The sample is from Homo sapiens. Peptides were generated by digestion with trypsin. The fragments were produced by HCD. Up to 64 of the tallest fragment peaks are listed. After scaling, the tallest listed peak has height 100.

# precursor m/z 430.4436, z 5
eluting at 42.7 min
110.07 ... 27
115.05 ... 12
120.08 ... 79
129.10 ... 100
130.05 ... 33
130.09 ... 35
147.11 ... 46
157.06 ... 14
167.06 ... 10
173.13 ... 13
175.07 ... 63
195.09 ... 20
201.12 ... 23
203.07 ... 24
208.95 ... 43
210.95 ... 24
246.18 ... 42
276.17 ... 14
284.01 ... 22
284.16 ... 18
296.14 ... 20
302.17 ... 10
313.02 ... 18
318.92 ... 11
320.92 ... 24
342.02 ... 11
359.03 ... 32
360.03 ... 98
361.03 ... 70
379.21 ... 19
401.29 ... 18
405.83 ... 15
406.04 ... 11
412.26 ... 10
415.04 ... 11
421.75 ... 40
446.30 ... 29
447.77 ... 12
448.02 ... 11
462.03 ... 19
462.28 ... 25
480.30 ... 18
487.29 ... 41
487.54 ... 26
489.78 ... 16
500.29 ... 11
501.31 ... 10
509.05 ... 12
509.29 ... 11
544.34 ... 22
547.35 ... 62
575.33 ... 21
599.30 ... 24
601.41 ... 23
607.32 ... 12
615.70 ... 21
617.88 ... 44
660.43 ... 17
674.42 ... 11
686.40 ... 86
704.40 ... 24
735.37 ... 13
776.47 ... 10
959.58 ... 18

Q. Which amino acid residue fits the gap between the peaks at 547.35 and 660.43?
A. A residue mass of 113.08, that of leucine or isoleucine (L/I), matches the observed gap of 113.08.

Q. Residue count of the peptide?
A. The peptide has 20 residues.

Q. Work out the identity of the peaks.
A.
147.11 y1 +K
246.18 y2 +V
446.30 y4 +SI
547.35 y5 +T
660.43 y6 +I
480.30 y9^2 +NGK
544.34 y10^2 +K
617.88 y11^2 +F
412.26 y11^3
674.42 y12^2 +I
776.47 y14^2 +GF
615.70 y17^3 +GHV
203.07 b2 +DS
129.10 y1-H2O
130.09 y1-NH3
175.07 a2
284.16 int. ITS-H2O
296.14 int. TGH
302.17 int. ITS
110.07 imm H
120.08 imm F

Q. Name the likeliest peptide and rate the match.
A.
1) DSTGHVGFIFKNGKITSIVK: 99%

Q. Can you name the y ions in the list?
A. y1, y2, y4, y5, y6, y9, y10, y11, y12, y14 and y17.

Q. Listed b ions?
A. b2.

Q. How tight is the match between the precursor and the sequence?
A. Error +3.6 ppm vs. calculated m/z 430.4421.

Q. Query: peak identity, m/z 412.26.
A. The peak at m/z 412.26 belongs to y11^3, i.e. the last 11 residues (FKNGKITSIVK), charge 3+.